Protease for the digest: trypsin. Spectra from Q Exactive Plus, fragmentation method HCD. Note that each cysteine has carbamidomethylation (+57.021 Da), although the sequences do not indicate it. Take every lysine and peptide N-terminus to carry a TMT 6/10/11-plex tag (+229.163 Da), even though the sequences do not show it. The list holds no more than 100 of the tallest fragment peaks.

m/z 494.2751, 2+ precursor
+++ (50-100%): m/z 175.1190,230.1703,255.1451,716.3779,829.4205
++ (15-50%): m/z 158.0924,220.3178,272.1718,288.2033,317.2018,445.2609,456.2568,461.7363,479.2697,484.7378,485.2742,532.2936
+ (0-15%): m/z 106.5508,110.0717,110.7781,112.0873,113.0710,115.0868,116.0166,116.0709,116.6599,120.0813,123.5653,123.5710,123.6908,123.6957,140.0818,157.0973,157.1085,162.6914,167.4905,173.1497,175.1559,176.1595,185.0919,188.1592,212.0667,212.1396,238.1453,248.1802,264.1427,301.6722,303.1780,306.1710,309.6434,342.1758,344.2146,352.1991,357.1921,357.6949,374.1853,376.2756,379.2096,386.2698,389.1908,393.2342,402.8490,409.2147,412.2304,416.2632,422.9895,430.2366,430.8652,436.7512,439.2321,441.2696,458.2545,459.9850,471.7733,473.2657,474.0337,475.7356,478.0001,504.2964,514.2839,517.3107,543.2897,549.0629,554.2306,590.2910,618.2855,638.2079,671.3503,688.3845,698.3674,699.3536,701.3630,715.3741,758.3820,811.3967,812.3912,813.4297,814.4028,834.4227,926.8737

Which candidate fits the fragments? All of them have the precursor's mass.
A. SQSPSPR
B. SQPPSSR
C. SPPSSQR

Final answer: A, SQSPSPR. Count of matched b and y ions: 10 for A, 6 for B and 5 for C.

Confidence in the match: strong, 95%
Peak identities: 112.0873 (R-NH3 immonium), 157.0973 (int. SP-CO), 157.1085 (y1-H2O), 158.0924 (y1-NH3), 175.1190 (y1), 185.0919 (int. SP), 230.1703 (whole tag), 255.1451 (y2-NH3), 272.1718 (y2), 317.2018 (b1), 342.1758 (y3-NH3), 439.2321 (y4-NH3), 445.2609 (b2), 456.2568 (y4), 485.2742 (p-H2O++), 504.2964 (a3), 514.2839 (b3-H2O), 532.2936 (b3), 543.2897 (y5), 671.3503 (y6), 688.3845 (a5), 698.3674 (b5-H2O), 699.3536 (b5-NH3), 716.3779 (b5), 813.4297 (b6)